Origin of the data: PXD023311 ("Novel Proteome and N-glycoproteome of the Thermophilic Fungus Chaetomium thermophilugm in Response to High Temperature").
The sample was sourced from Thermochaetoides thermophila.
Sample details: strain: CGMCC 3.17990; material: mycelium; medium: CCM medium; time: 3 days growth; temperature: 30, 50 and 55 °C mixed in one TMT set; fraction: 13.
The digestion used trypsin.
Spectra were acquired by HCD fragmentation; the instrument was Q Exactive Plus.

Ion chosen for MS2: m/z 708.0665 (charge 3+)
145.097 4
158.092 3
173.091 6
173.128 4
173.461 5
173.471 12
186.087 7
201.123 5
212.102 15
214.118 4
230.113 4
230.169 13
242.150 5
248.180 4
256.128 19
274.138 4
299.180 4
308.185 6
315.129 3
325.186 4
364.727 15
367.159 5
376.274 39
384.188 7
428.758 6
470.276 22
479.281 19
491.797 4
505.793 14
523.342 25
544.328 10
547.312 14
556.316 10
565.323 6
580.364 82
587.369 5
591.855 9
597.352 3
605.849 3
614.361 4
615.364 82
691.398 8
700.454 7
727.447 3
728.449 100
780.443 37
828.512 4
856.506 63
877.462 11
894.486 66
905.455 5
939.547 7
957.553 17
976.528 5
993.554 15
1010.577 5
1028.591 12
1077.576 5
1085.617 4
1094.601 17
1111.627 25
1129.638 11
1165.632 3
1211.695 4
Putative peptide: [+229.1629]-INSAIQTATVNAEGFK[+229.1629]
Match confidence: 99%
Chemical formula: C88[13C]8H158N22[15N]2O29; Calculated mass: 2121.1836 Da; Intensity explained: 80%; Bonds covered: 12 of 15; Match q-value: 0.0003; Source protein: Long-chain fatty acid CoA ligase-like protein (CTHT_0008560, G0S032); Taxon: Chaetomium thermophilum; Measured neutral mass: 2121.178 Da; Residues whose order the peaks leave open: I1-S3, A12-E13
Ions assigned: 376.274 is y1 +K[+229.1629], 523.342 is y2 +F, 580.364 is y3 +G, 780.443 is y5 +AE, 894.486 is y6 +N, 993.554 is y7 +V, 1094.601 is y8 +T, 1165.632 is y9 +A, 544.328 is b3 +[+229.1629]-INS, 615.364 is b4 +A, 728.449 is b5 +I, 856.506 is b6 +Q, 957.553 is b7 +T, 1028.591 is b8 +A, 1129.638 is b9 +T, 691.398 is y4-H2O, 877.462 is y6-NH3, 976.528 is y7-NH3, 1077.576 is y8-NH3, 597.352 is b4-H2O, 939.547 is b7-H2O, 1010.577 is b8-H2O, 1111.627 is b9-H2O, 587.369 is a4, 700.454 is a5, 828.512 is a6, 145.097 is int. TA-CO, 158.092 is int. NA-CO, 173.091 is int. TA, 173.128 is int. TV-CO, 186.087 is int. NA, 201.123 is int. TV, 212.102 is int. QT-H2O, 214.118 is int. VN, 230.113 is int. QT, 242.150 is int. IQ, 256.128 is int. TAT-H2O, 274.138 is int. TAT, 315.129 is int. NAE, 230.169 is tag ion